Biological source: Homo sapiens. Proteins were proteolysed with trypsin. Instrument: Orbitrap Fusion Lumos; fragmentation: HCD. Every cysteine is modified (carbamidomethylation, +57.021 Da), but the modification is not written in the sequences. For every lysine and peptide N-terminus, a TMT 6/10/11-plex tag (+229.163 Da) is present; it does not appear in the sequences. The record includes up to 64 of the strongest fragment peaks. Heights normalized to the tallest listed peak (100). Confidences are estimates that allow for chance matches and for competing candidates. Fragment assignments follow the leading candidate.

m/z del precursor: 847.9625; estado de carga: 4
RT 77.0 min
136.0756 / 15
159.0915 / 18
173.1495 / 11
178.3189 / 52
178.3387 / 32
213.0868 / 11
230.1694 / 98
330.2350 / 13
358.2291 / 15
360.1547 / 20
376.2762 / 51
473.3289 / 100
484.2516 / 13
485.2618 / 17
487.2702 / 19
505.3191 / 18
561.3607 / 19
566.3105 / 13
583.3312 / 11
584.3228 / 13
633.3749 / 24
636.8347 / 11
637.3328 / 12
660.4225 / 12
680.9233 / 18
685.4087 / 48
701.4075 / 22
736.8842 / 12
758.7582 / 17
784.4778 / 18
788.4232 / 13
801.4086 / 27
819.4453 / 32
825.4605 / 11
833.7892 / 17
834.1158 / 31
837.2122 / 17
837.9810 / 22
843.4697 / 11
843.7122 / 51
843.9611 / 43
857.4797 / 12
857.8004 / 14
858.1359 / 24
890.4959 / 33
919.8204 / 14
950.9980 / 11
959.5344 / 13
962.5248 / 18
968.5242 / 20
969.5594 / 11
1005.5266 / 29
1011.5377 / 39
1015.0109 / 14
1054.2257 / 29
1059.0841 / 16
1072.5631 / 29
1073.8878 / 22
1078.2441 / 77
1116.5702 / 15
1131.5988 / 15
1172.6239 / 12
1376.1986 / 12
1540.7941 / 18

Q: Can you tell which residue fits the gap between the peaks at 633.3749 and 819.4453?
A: The gap is 186.0704, which matches tryptophan (W), residue mass 186.0793.

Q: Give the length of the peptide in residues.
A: A total of 23 residues.

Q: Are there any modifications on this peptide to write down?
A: No, there is none to report.

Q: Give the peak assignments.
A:
y1	376.2762
y2	505.3191
y3	633.3749
y4	819.4453
y5	890.4959
y7++	680.9233
y10++	837.9810
y14++	1059.0841
b1	358.2291
b2	487.2702
b4	701.4075
b5	788.4232
b8	1116.5702
b9++	636.8347
b11++	736.8842
b12++	801.4086
b16++	1015.0109
b18+++	833.7892
b19+++	857.4797
b3-NH3	583.3312
a1	330.2350
prec-H2O++++	843.4697
prec-NH3++++	843.7122
imm. W	159.0915
tag ion	230.1694
b9++ isotope	637.3328
prec-NH3++++ isotope	843.9611

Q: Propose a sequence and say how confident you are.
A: QELTSQAERAEELGQELKAWQEK
Match confidence: secure, 99%

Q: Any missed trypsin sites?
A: The peptide has 2, after R9 and K18.

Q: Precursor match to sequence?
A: Compared with the calculated m/z (847.9633), the error amounts to -1.0 ppm.

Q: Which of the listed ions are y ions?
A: y1, y2, y3, y4, y5, y7, y10 and y14.

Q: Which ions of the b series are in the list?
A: b1, b2, b4, b5, b8, b9, b11, b12, b16, b18 and b19.